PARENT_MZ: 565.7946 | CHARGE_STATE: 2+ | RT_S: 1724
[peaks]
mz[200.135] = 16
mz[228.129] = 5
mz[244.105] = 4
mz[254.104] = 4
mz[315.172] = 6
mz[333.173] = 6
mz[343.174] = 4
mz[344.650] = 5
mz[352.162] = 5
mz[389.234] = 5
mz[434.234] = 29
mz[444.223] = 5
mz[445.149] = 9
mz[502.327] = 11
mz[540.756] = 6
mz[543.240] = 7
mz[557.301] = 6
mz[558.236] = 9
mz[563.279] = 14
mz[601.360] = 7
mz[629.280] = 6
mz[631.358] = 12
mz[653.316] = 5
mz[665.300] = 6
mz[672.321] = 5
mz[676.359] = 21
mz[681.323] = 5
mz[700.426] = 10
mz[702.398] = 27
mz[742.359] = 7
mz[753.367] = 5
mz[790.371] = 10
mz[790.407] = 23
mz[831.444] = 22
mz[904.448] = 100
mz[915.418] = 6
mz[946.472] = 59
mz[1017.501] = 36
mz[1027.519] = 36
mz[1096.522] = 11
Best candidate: LADEAELIEK (confidence 99%)
PTMs: none
Precursor error: -10.6 ppm
Explained intensity: 32%
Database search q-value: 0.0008
Neutral mass: 1129.575 Da
Assignments: 389.234 y3, 502.327 y4, 629.280 b6, 631.358 y5, 702.398 y6, 742.359 b7, 831.444 y7, 946.472 y8, 1017.501 y9

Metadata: Digestion: trypsin.